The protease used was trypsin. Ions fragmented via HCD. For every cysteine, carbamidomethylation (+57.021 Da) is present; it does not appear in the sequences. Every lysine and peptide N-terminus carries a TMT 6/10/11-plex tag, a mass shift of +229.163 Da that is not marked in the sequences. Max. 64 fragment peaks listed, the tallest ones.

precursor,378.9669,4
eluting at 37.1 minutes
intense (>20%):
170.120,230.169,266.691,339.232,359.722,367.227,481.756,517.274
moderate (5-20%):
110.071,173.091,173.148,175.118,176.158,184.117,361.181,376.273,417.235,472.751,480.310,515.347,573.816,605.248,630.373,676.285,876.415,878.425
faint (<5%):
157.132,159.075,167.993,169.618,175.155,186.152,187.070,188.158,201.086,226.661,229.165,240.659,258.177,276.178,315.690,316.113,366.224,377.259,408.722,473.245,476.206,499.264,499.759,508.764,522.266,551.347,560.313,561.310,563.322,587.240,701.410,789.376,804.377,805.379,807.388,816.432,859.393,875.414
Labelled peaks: {"y1": 376.27, "y2^2": 266.69, "y4^2": 359.72, "y5^2": 417.24, "y6^2": 481.76, "y7^2": 517.27, "y8^2": 573.82, "b1": 367.23, "b1^2": 184.12, "b2": 480.31, "b2^2": 240.66, "b3": 551.35, "b3^2": 276.18, "y2-NH3": 515.35, "y2-NH3^2": 258.18, "y3-NH3": 630.37, "y3-NH3^2": 315.69, "y4-NH3": 701.41, "y5-NH3": 816.43, "y5-NH3^2": 408.72, "y6-H2O^2": 472.75, "y6-NH3^2": 473.25, "y7-NH3^2": 508.76, "a1": 339.23, "int. DA-CO": 159.08, "int. AE-CO": 173.09, "int. DA": 187.07, "int. AE": 201.09, "int. AED": 316.11, "immonium H": 110.07, "tag ion": 230.17}
Shortlist: {"HIAEDADRK": "99%"}
Modifications: only the fixed ones
Calculated mass: 1511.8462 Da
Precursor error: -5.1 ppm
Intensity explained: 73%
Bond coverage: 7 of 8
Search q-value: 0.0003